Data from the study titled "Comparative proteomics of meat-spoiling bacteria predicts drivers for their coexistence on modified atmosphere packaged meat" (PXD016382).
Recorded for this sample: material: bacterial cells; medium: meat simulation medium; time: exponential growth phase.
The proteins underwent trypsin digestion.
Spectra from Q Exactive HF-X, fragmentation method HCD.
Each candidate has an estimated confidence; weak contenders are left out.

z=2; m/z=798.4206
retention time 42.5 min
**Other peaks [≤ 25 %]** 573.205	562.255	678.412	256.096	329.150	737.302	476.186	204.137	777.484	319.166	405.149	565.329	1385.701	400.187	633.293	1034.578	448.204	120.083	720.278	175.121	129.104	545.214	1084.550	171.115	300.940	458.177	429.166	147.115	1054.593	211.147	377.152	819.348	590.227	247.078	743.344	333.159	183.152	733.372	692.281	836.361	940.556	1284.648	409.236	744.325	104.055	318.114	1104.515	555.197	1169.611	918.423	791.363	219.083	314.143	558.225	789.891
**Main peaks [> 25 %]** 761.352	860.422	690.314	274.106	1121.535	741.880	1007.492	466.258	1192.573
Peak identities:
175.121,y1
409.236,y3
466.258,y4
565.329,y5
678.412,y6
777.484,y7
940.556,y8
1054.593,y9
1169.611,y10
1385.701,y12
741.880,y13++
211.147,b2
918.423,b8
733.372,y13-NH3++
183.152,a2
Best match: IPTDDNYVLVGPHR 0.99
Modifications: none
Calculated monoisotopic mass: 1594.8104 Da
Precursor error: +10.2 ppm
Intensity explained: 19%
Taxon: Leuconostoc gasicomitatum
Order taken from the database: T3-D4, P12-H13